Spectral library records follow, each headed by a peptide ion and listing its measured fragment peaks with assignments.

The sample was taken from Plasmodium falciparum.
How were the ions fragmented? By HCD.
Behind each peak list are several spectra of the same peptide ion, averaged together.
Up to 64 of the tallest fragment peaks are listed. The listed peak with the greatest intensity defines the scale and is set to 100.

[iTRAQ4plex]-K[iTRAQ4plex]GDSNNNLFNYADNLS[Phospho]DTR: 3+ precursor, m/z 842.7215
pico 110.072 intens. 40
pico 129.103 intens. 15
pico 133.043 intens. 5
pico 133.087 intens. 10
pico 136.076 intens. 36 (immonium Y)
pico 145.109 intens. 17 (whole tag)
pico 156.077 intens. 9
pico 175.120 intens. 20 (y1)
pico 183.114 intens. 6
pico 183.150 intens. 16
pico 184.072 intens. 9 (int SN-H2O)
pico 199.072 intens. 6
pico 200.140 intens. 11 (int NL-CO)
pico 201.124 intens. 6
pico 202.083 intens. 7 (int SN)
pico 212.068 intens. 10
pico 212.104 intens. 8
pico 216.099 intens. 9
pico 226.083 intens. 8
pico 226.119 intens. 7
pico 228.135 intens. 12 (int NL)
pico 228.183 intens. 13
pico 229.094 intens. 15 (int NN)
pico 230.078 intens. 12 (int DN)
pico 244.093 intens. 7
pico 250.120 intens. 6
pico 276.167 intens. 49 (y2)
pico 291.215 intens. 47
pico 295.181 intens. 11 (b3++)
pico 301.200 intens. 7
pico 348.238 intens. 8
pico 395.720 intens. 11 (b5++)
pico 402.248 intens. 6
pico 404.301 intens. 9
pico 405.259 intens. 8
pico 438.745 intens. 8
pico 452.248 intens. 6
pico 452.741 intens. 33 (b6++)
pico 495.765 intens. 16
pico 501.249 intens. 19 (b7-NH3++)
pico 509.262 intens. 7
pico 509.762 intens. 100 (b7++)
pico 543.793 intens. 8
pico 552.307 intens. 9
pico 557.792 intens. 6 (b8-NH3++)
pico 566.305 intens. 32 (b8++)
pico 589.357 intens. 12 (b3)
pico 617.330 intens. 6
pico 639.837 intens. 11 (b9++)
pico 687.343 intens. 17 (y6-H3PO4)
pico 696.859 intens. 17 (b10++)
pico 778.389 intens. 7 (b11++)
pico 790.436 intens. 7 (b5)
pico 802.369 intens. 12 (y7-H3PO4)
pico 804.382 intens. 7
pico 813.930 intens. 7
pico 873.407 intens. 17 (y8-H3PO4)
pico 904.476 intens. 7 (b6)
pico 971.379 intens. 8 (y8)
pico 1018.521 intens. 12 (b7)
pico 1036.469 intens. 10 (y9-H3PO4)
pico 1131.602 intens. 6 (b8)
pico 1150.514 intens. 15 (y10-H3PO4)
pico 1298.584 intens. 6
Assignment confidence: firm

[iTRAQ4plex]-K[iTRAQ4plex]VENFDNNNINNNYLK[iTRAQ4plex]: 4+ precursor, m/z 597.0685
pico 109.147 intens. 9
pico 111.736 intens. 11
pico 136.076 intens. 26 (immonium Y)
pico 138.065 intens. 9
pico 139.079 intens. 9
pico 152.523 intens. 10
pico 157.375 intens. 10
pico 216.365 intens. 9
pico 233.093 intens. 9
pico 242.672 intens. 10
pico 291.212 intens. 46 (y1)
pico 301.845 intens. 9
pico 338.352 intens. 10
pico 384.389 intens. 11
pico 400.811 intens. 12
pico 404.296 intens. 60 (y2)
pico 434.881 intens. 13
pico 458.190 intens. 9
pico 467.941 intens. 9
pico 511.285 intens. 22
pico 514.306 intens. 12
pico 530.689 intens. 10
pico 567.354 intens. 31 (y3)
pico 568.304 intens. 17 (b7++)
pico 576.979 intens. 9
pico 593.067 intens. 25
pico 601.299 intens. 12
pico 607.302 intens. 12
pico 625.319 intens. 71 (b8++)
pico 635.765 intens. 9
pico 673.829 intens. 15 (b9-NH3++)
pico 681.409 intens. 14 (y4)
pico 682.340 intens. 100 (b9++)
pico 738.881 intens. 22 (b10++)
pico 739.392 intens. 19 (b10++ M+1)
pico 751.673 intens. 11
pico 796.417 intens. 10
pico 852.927 intens. 9 (b12++)
pico 892.454 intens. 20 (y6-NH3)
pico 909.481 intens. 30 (y6)
pico 1034.706 intens. 9
pico 1190.782 intens. 10
pico 1991.479 intens. 12
Assignment confidence: firm

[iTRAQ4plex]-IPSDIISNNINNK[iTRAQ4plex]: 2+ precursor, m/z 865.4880
pico 110.071 intens. 42
pico 127.087 intens. 6
pico 129.102 intens. 15
pico 136.076 intens. 36
pico 143.102 intens. 5
pico 145.108 intens. 100 (whole tag)
pico 171.077 intens. 5
pico 175.119 intens. 14
pico 183.113 intens. 6
pico 184.072 intens. 14
pico 185.056 intens. 7
pico 185.092 intens. 8
pico 195.040 intens. 5
pico 198.087 intens. 5
pico 199.072 intens. 5
pico 200.139 intens. 11
pico 201.124 intens. 6
pico 202.082 intens. 11
pico 212.067 intens. 15
pico 212.103 intens. 7
pico 216.098 intens. 10
pico 217.082 intens. 6
pico 226.082 intens. 9
pico 226.119 intens. 6
pico 228.134 intens. 13
pico 228.182 intens. 17
pico 229.093 intens. 23
pico 230.077 intens. 16
pico 230.198 intens. 25 (a1)
pico 241.082 intens. 7
pico 244.093 intens. 10
pico 245.077 intens. 7
pico 252.109 intens. 5
pico 258.193 intens. 28 (b1)
pico 259.092 intens. 5
pico 259.152 intens. 7
pico 282.108 intens. 5 (int PSD-H2O)
pico 291.215 intens. 71 (y1)
pico 300.119 intens. 29 (int PSD)
pico 309.083 intens. 5
pico 326.111 intens. 5
pico 342.178 intens. 6 (int NNI)
pico 385.209 intens. 14
pico 388.232 intens. 6 (y2-NH3)
pico 402.247 intens. 6
pico 404.300 intens. 6
pico 405.258 intens. 28 (y2)
pico 413.204 intens. 20 (int PSDI)
pico 420.258 intens. 5
pico 502.274 intens. 7 (y3-NH3)
pico 519.301 intens. 31 (y3)
pico 526.287 intens. 6 (int PSDII)
pico 534.303 intens. 7
pico 557.306 intens. 21 (b4)
pico 632.388 intens. 10 (y4)
pico 670.391 intens. 7 (b5)
pico 746.430 intens. 9 (y5)
pico 860.475 intens. 9 (y6)
pico 930.479 intens. 8 (y7-NH3)
pico 947.504 intens. 25 (y7)
pico 1060.585 intens. 10 (y8)
pico 1173.674 intens. 6 (y9)
pico 1455.761 intens. 9 (y12-NH3)
pico 1472.784 intens. 19 (y12)
Assignment confidence: firm

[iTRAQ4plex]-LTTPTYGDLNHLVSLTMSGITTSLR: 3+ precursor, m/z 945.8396
pico 110.072 intens. 100 (immonium H)
pico 136.076 intens. 24 (immonium Y)
pico 145.108 intens. 30 (whole tag)
pico 175.119 intens. 24 (y1)
pico 183.149 intens. 7
pico 201.124 intens. 9 (int SL)
pico 211.145 intens. 8
pico 223.156 intens. 10 (int HL-CO)
pico 224.115 intens. 9 (int NH-CO)
pico 228.135 intens. 8 (int LN)
pico 229.119 intens. 7 (int DL)
pico 230.198 intens. 15 (a1)
pico 251.151 intens. 13 (int HL)
pico 252.110 intens. 9 (int NH)
pico 258.194 intens. 23 (b1)
pico 291.216 intens. 23
pico 336.120 intens. 7 (int YGD)
pico 359.242 intens. 16 (b2)
pico 365.194 intens. 12 (int LNH)
pico 398.253 intens. 14
pico 404.300 intens. 8
pico 416.264 intens. 19
pico 424.269 intens. 19
pico 432.295 intens. 7 (a3)
pico 442.279 intens. 31 (b3-H2O)
pico 460.290 intens. 38 (b3)
pico 534.221 intens. 12 (int PTYGD)
pico 640.380 intens. 9 (b5-H2O)
pico 656.346 intens. 13
pico 656.841 intens. 16
pico 658.393 intens. 14 (b5)
pico 665.352 intens. 31
pico 670.344 intens. 26 (b11-H2O++)
pico 679.349 intens. 73 (b11++)
pico 722.395 intens. 9
pico 726.884 intens. 13 (b12-H2O++)
pico 727.383 intens. 17 (b12-NH3++)
pico 735.891 intens. 39 (b12++)
pico 747.438 intens. 20 (y7)
pico 761.348 intens. 11
pico 776.918 intens. 10 (b13-NH3++)
pico 785.427 intens. 26 (b13++)
pico 803.442 intens. 7 (b6-H2O)
pico 811.425 intens. 9
pico 819.936 intens. 20 (b14-H2O++)
pico 821.454 intens. 11 (b6)
pico 834.470 intens. 30 (y8)
pico 898.407 intens. 9
pico 927.002 intens. 11 (b16-H2O++)
pico 940.171 intens. 23 (precursor-NH3+++)
pico 965.511 intens. 34 (y9)
pico 993.502 intens. 30 (b8)
pico 1011.492 intens. 8
pico 1066.558 intens. 53 (y10)
pico 1106.589 intens. 13 (b9)
pico 1179.642 intens. 23 (y11)
pico 1180.110 intens. 9 (y22-NH3++)
pico 1188.617 intens. 26 (y22++)
pico 1202.618 intens. 16 (b10-H2O)
pico 1220.630 intens. 38 (b10)
pico 1266.676 intens. 76 (y12)
pico 1289.664 intens. 8 (y24++)
pico 1365.744 intens. 62 (y13)
pico 1478.829 intens. 15 (y14)
Assignment confidence: firm

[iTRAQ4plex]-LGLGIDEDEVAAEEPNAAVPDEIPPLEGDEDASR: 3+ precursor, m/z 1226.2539
pico 136.076 intens. 8
pico 145.109 intens. 12 (whole tag)
pico 155.082 intens. 33
pico 159.077 intens. 5 (int AS)
pico 167.082 intens. 9
pico 175.120 intens. 24 (y1)
pico 183.150 intens. 16 (int IP-CO)
pico 184.109 intens. 11 (int PN-CO)
pico 185.093 intens. 11 (int PD-CO)
pico 211.145 intens. 12 (int IP)
pico 212.104 intens. 67 (int PN)
pico 213.088 intens. 47 (int PD)
pico 215.140 intens. 6
pico 244.094 intens. 6
pico 245.078 intens. 14 (int DE)
pico 254.151 intens. 58
pico 270.110 intens. 15
pico 283.142 intens. 94 (int PNA)
pico 284.126 intens. 5
pico 291.217 intens. 24
pico 309.158 intens. 11
pico 323.137 intens. 20
pico 333.190 intens. 65 (y3)
pico 337.152 intens. 9
pico 342.131 intens. 90 (int PDE)
pico 354.179 intens. 43 (int PNAA)
pico 388.269 intens. 14
pico 394.175 intens. 15
pico 401.168 intens. 6 (int AAEE)
pico 425.253 intens. 7
pico 427.221 intens. 13
pico 428.301 intens. 23 (b3)
pico 437.242 intens. 13 (int EIPP)
pico 453.248 intens. 12 (int PNAAV)
pico 455.216 intens. 19 (int PDEI)
pico 485.323 intens. 30 (b4)
pico 544.748 intens. 16 (y10++)
pico 577.261 intens. 37 (y5)
pico 593.274 intens. 77 (y11++)
pico 598.409 intens. 24 (b5)
pico 628.831 intens. 10
pico 713.435 intens. 47 (b6)
pico 749.308 intens. 41 (y7)
pico 752.399 intens. 52
pico 779.377 intens. 11
pico 842.481 intens. 15 (b7)
pico 853.365 intens. 10
pico 957.507 intens. 46 (b8)
pico 991.442 intens. 15 (y9)
pico 1086.550 intens. 64 (b9)
pico 1088.495 intens. 23 (y10)
pico 1185.542 intens. 100 (y11)
pico 1256.656 intens. 38 (b11)
pico 1327.691 intens. 13 (b12)
pico 1427.660 intens. 9 (y13)
pico 1456.734 intens. 15 (b13)
pico 1585.780 intens. 26 (b14)
pico 1639.752 intens. 36 (y15)
Assignment confidence: firm